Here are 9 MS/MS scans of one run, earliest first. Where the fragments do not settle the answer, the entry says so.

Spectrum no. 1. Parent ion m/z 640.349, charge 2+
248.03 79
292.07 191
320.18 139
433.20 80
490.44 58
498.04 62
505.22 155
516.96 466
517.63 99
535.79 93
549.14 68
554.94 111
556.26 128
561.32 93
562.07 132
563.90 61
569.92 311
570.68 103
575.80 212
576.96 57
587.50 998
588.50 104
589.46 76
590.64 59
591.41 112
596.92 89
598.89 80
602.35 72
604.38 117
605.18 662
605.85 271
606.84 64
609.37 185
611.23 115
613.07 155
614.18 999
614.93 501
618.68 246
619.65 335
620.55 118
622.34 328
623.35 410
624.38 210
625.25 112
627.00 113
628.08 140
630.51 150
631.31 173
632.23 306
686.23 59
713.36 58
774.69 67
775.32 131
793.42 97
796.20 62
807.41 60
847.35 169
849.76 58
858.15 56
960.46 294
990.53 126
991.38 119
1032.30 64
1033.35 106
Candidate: [Carbamidomethyl]-VYINLDKETK [60%]
Annotated peaks:
y2	248.03
a2	292.07
b2	320.18
b3	433.20
y4	505.22
b8^2	516.96
y5-18	602.35
precursor-18^2	631.31
b6	775.32
y7	847.35
y8	960.46
b8	1032.30

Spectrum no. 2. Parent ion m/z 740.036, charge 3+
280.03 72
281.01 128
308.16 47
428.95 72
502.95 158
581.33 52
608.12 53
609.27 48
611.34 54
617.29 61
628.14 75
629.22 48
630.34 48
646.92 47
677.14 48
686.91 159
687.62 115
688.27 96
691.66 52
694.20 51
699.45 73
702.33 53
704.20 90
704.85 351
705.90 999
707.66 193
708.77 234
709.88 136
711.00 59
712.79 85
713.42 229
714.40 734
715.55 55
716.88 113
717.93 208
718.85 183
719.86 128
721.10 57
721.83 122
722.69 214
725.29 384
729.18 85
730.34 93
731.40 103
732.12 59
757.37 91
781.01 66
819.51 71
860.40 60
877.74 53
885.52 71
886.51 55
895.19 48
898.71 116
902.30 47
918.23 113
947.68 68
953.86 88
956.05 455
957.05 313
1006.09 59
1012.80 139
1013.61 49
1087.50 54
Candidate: [Carbamidomethyl]-HIDSASMYQNEKEVGLAIR [25%] or H[Carbamidomethyl]IDSASMYQNEKEVGLAIR [15%]
Annotated peaks, assuming the first:
b2	308.16
b5	581.33
y6-17	611.34
b12^2	731.40
y7	757.37
y14^2	819.51
y8	885.52
y16^2	898.71
y17^2	956.05
y18^2	1012.80

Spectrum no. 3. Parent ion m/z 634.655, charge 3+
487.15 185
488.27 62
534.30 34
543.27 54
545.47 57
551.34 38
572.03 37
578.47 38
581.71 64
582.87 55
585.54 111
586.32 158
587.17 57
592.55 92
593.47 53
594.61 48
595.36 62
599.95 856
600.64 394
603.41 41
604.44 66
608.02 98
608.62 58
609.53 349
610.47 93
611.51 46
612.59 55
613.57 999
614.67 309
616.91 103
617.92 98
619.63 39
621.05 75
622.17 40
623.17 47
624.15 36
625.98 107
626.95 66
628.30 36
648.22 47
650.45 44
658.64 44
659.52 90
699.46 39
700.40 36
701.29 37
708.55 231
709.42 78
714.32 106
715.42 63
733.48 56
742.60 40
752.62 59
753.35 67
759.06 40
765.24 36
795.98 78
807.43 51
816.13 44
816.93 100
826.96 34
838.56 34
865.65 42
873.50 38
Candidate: no confident match

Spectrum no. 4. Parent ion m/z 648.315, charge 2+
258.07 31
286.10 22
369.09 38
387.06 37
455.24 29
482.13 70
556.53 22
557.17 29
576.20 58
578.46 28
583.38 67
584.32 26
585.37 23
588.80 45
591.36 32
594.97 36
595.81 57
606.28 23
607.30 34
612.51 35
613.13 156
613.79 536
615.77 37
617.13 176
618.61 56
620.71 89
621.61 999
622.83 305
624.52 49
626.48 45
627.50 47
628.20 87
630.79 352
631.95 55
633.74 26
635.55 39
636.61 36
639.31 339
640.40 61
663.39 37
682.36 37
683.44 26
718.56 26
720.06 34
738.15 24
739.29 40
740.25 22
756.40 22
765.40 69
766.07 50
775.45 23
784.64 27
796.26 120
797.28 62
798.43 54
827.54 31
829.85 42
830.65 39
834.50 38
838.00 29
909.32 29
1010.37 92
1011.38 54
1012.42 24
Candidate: [Carbamidomethyl]-PMTLGYWNTR [35%]
Annotated peaks:
b2	286.10
b3-18	369.09
b3	387.06
b4-18	482.13
b5	557.17
y4	576.20
precursor-18^2	639.31
y5	739.29
y5 iso1	740.25
y6	796.26
y6 iso1	797.28
y7	909.32
y8	1010.37
y8 iso1	1011.38

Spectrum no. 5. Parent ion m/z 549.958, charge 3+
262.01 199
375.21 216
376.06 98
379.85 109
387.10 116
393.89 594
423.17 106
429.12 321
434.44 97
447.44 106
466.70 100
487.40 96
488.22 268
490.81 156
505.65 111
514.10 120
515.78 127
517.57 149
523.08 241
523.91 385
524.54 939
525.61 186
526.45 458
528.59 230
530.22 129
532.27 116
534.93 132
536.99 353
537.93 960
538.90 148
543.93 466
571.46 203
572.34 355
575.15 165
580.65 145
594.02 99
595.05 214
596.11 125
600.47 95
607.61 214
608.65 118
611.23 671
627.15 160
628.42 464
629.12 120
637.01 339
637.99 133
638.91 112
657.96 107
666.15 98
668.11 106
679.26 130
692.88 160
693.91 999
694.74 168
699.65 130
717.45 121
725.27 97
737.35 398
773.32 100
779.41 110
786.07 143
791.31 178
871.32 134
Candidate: [Carbamidomethyl]-RAFPAWADTSILSR [85%]
Elemental formula: C74H114N22O21
Share of listed intensity explained: 41%
Annotated peaks:
y2	262.01
y3	375.21
b6^2	393.89
b7^2	429.12
y4	488.22
y9^2	524.54
b9^2	536.99
precursor-18^3	543.93
y5	575.15
b10^2	580.65
b11-18^2	628.42
b11^2	637.01
b12^2	693.91
b13^2	737.35
y7	791.31

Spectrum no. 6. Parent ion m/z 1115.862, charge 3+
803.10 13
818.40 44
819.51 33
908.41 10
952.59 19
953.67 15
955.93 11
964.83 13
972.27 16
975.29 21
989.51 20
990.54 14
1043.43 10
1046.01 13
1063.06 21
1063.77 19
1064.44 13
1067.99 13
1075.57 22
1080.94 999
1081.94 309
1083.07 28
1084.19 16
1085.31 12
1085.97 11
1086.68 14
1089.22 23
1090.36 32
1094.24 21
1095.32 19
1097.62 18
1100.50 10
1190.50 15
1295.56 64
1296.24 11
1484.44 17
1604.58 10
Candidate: HPFERIATPFQVYSWTAPQAEHAMDC[Carbamidomethyl]VR isolated at M+1 [35%]
Annotated peaks:
y11-18	1295.56

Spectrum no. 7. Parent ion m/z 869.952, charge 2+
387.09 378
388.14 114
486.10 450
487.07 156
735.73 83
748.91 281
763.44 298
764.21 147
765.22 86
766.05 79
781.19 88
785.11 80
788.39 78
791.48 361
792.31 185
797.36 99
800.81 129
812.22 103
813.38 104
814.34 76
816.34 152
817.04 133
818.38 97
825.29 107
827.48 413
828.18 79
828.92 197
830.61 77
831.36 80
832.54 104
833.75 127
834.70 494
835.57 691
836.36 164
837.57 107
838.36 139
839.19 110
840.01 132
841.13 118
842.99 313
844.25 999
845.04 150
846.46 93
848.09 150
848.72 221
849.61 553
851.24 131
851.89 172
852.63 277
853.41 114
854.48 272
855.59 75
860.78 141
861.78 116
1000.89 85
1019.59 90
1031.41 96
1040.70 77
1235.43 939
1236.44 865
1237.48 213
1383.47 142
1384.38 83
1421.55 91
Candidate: unknown

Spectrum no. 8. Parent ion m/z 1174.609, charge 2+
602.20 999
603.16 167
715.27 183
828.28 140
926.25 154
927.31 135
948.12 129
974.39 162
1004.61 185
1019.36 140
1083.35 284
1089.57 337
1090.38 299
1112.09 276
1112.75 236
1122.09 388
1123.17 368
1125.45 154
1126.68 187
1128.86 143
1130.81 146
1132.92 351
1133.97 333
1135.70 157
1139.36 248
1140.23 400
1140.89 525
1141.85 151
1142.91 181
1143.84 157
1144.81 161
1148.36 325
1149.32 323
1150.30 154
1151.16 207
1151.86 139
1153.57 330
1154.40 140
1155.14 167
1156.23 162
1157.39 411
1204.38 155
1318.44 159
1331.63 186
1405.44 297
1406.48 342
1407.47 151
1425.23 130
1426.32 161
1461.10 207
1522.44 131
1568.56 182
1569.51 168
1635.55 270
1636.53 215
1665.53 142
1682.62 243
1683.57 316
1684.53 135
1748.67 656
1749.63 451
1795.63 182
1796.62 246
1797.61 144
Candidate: VAGLLVLNYSNDYNH[Carbamidomethyl]WLATK [30%]
Annotated peaks:
y7	926.25
y15^2	948.12
y16^2	1004.61
y8 or y18^2	1089.57
y9	1204.38
y10	1318.44
y11	1405.44
y12	1568.56
y12 iso1	1569.51
y13	1682.62
y13 iso1	1683.57
y14	1795.63
y14 iso1	1796.62

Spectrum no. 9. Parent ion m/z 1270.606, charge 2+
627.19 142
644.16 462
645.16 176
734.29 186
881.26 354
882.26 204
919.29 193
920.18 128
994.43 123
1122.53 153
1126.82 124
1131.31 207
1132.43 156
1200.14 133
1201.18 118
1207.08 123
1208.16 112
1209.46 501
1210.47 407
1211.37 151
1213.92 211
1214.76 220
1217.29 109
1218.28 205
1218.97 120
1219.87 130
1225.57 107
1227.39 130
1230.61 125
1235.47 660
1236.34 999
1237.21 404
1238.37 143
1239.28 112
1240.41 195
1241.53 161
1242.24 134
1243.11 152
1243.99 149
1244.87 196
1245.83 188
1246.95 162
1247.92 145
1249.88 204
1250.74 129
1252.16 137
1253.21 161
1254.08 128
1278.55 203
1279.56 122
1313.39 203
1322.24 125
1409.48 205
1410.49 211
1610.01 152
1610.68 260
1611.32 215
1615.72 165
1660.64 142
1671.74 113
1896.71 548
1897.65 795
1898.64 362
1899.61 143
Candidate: [Carbamidomethyl]-AC[Carbamidomethyl]GANLPENFSISQIFSQAMAAR [35%]
Annotated peaks:
b6-17	627.19
b6	644.16
b6 iso1	645.16
y7	734.29
y8	881.26
y8 iso1	882.26
y9	994.43
y10	1122.53
b10	1131.31
b10 iso1	1132.43
y11	1209.46
y11 iso1	1210.47
b11	1218.28
b12-18	1313.39
y13	1409.48
y13 iso1	1410.49
y17	1896.71
y17 iso1	1897.65

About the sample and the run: Sample details: material: liver. Digestion enzyme: trypsin. Ion dissociation was performed by CID. The fragment scans are low resolution (about ±0.5 m/z).